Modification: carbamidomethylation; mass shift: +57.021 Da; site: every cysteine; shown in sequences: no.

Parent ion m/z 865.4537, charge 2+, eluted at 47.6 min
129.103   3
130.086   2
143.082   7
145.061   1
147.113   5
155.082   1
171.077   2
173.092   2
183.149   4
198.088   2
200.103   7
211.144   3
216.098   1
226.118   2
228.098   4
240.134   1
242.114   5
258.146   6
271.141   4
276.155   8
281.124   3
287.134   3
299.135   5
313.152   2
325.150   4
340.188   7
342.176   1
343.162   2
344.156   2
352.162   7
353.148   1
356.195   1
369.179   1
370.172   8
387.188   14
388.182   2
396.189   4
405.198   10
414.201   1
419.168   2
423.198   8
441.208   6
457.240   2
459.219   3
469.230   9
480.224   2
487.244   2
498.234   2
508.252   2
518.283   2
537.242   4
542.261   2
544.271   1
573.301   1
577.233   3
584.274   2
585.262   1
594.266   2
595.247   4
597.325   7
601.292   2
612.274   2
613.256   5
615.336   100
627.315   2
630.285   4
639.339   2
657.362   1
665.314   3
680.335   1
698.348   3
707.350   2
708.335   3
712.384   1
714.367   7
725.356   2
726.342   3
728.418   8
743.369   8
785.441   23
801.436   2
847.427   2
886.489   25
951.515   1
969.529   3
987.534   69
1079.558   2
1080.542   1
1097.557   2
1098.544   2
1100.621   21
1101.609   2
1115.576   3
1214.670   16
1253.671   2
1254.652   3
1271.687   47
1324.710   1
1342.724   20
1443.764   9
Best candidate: AAGSTAGNITTGLPIEEK 99%
Mods: none | Mass error: +2.0 ppm | Intensity explained: 80% | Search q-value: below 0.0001 | From protein: BHLH domain-containing protein (SMACR_04294, A0A8S9A2Q4) | Location: 321-338 | Organism: Sordaria macrospora
Explained peaks:
129.103 → y1-H2O
130.086 → y1-NH3
143.082 → b2
145.061 → int(GS)
147.113 → y1
155.082 → int(TA-H2O)
173.092 → int(TA)
183.149 → int(LP-CO)
198.088 → int(AGS-H2O)
200.103 → b3
211.144 → int(LP)
216.098 → int(AGS)
258.146 → y2-H2O
276.155 → y2
287.134 → b4
340.188 → int(PIE)
344.156 → int(TAGN)
356.195 → int(AGNI)
370.172 → b5-H2O
387.188 → y3-H2O
388.182 → b5
405.198 → y3
441.208 → b6-H2O
459.219 → b6
469.230 → int(PIEE)
498.234 → b7-H2O
518.283 → y4
597.325 → y5-H2O
612.274 → b8-H2O
613.256 → b8-NH3
615.336 → y5
630.285 → b8
725.356 → b9-H2O
726.342 → b9-NH3
728.418 → y6
743.369 → b9
785.441 → y7
886.489 → y8
969.529 → y9-H2O
987.534 → y9
1097.557 → b13-H2O
1098.544 → b13-NH3
1100.621 → y10
1115.576 → b13
1214.670 → y11
1253.671 → y12-H2O
1254.652 → y12-NH3
1271.687 → y12
1324.710 → y13-H2O
1342.724 → y13
1443.764 → y14

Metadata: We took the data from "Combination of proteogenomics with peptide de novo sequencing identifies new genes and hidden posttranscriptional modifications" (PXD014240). The material is from Sordaria macrospora. Recorded for this sample: strain: R19027 (wild type); genotype: wild type; genome: PRJNA391581; material: mycelium; time: 7 days; medium: BMM liquid medium; method: trypsin digestion, pH 8. Cleaved with trypsin.